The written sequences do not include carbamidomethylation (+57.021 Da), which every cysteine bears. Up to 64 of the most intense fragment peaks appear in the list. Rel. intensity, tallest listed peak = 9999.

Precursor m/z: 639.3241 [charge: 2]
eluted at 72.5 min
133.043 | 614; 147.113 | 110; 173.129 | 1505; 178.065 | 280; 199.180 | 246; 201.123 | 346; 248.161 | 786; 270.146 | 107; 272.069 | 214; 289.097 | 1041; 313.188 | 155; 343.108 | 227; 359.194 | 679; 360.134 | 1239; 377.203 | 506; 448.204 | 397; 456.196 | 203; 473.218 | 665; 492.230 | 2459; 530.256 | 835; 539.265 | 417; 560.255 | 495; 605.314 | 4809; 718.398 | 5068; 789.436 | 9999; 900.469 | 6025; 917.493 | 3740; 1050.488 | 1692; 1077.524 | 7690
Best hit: SLCQAILDETK
How sure: 99%
Modified residues: only the fixed ones
Molecular formula: C53H92N14O20S
Mass error: +0.3 ppm
Explained intensity: 94%
Backbone bonds with an ion: 9 of 10
From protein: Annexin A1 (ANXA1, P04083)
Residues: 322-332
Measured neutral mass: 1276.634 Da
Fragment assignments: immonium C(cam) at 133.043, y1+ at 147.113, a2+ at 173.129, b2+ at 201.123, y2+ at 248.161, internal CQ at 289.097, internal QAI at 313.188, y3-H2O+ at 359.194, internal CQA at 360.134, y3+ at 377.203, internal LCQA at 473.218, y4+ at 492.230, y9-H2O++ at 530.256, y9++ at 539.265, b5+ at 560.255, y5+ at 605.314, y6+ at 718.398, y7+ at 789.436, y8-NH3+ at 900.469, y8+ at 917.493, y9+ at 1077.524

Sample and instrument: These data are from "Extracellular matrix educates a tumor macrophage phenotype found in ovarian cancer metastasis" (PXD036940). Origin (species): Homo sapiens. Sample details: clinical group: ovarian cancer metastasis; extract: ECM enrichment, urea solubilization, trypsin digest. Digestion was done with trypsin. The instrument was Q Exactive.